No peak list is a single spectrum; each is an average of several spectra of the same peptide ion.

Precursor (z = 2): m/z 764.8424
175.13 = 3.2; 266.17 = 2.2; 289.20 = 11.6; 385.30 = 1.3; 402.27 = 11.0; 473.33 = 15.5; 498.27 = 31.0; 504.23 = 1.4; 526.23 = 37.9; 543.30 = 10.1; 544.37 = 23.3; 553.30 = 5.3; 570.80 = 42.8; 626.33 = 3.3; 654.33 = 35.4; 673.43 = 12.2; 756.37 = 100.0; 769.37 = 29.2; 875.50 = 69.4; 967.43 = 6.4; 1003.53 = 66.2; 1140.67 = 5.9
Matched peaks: 175.13: y1 +R, 289.20: y2 +N, 402.27: y3 +I, 473.33: y4 +A, 544.37: y5 +A, 673.43: y6 +E, 875.50: y8 +DS, 1003.53: y9 +Q, 1140.67: y10 +H, 570.80: y10 2+, 526.23: b4, 654.33: b5 +Q, 769.37: b6 +D, 385.30: y3-NH3, 967.43: b8-H2O, 498.27: a4, 626.33: a5
Peptide call: Q(pyro)NYHQDSEAAINR (high)
Modifications: cyclisation to pyroglutamate on Q1
Elemental formula: C63H93N21O24
Calculated monoisotopic mass: 1527.6702 Da
Matched intensity: 77%
Protein: Ferritin heavy chain (Fth1, P19132)
Protein positions: 11-23
Organism: Rattus norvegicus
Residues the ladder does not order: Q1-Y3

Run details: The origin of the sample is Rattus norvegicus. The fragments were produced by CID. MS2 resolution: low (0.5 m/z tolerance).